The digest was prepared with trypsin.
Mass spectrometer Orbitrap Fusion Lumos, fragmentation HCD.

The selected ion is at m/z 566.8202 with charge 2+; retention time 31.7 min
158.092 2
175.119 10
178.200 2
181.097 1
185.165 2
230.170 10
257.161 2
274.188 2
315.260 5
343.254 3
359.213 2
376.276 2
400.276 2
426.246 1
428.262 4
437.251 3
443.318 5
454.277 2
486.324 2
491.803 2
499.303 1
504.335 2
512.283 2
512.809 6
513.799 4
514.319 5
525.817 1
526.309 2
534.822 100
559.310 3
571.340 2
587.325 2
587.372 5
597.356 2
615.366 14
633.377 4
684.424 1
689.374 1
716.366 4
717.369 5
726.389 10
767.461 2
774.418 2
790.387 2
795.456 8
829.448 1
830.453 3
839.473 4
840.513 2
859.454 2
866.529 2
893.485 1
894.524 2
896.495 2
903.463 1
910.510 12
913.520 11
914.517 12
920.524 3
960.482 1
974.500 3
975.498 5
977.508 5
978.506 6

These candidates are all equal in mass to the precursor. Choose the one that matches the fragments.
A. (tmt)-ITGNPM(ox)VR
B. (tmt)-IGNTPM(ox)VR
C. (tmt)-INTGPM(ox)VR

Answer: B

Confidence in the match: 99%
Peak identities: 158.092 = y1-NH3, 175.119 = y1, 230.170 = whole tag, 257.161 = y2-NH3, 274.188 = y2, 315.260 = a1, 343.254 = b1, 400.276 = b2, 454.277 = y4-CH4SO, 486.324 = a3, 514.319 = b3, 534.822 = p-CH4SO^2, 587.372 = a4, 597.356 = b4-H2O, 615.366 = b4, 726.389 = y7-CH4SO, 790.387 = y7, 795.456 = b6-CH4SO, 859.454 = b6, 894.524 = b7-CH4SO